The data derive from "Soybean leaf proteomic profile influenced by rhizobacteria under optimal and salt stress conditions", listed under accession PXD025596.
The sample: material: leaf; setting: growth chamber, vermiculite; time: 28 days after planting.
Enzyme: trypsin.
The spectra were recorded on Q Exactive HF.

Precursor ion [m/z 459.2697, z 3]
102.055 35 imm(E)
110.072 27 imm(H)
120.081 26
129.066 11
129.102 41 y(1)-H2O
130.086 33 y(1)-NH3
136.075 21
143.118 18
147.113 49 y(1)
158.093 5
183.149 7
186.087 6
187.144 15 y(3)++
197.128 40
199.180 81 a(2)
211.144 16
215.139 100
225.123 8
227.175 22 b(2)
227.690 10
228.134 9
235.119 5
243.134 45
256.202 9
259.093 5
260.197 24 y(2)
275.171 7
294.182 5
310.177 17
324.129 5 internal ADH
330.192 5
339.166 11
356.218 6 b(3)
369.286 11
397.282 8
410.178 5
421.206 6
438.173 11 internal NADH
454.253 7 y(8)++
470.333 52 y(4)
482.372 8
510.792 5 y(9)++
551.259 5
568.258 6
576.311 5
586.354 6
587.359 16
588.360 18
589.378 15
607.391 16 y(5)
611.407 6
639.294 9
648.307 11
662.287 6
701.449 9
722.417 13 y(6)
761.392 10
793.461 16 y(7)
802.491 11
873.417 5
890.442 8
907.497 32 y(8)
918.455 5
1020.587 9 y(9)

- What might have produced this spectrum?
  ILEINADHPIIK
Reliability: 99%

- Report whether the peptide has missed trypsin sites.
  No missed cleavages.

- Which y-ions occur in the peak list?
  y1, y2, y3, y4, y5, y6, y7, y8 and y9.

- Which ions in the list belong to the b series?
  b2 and b3.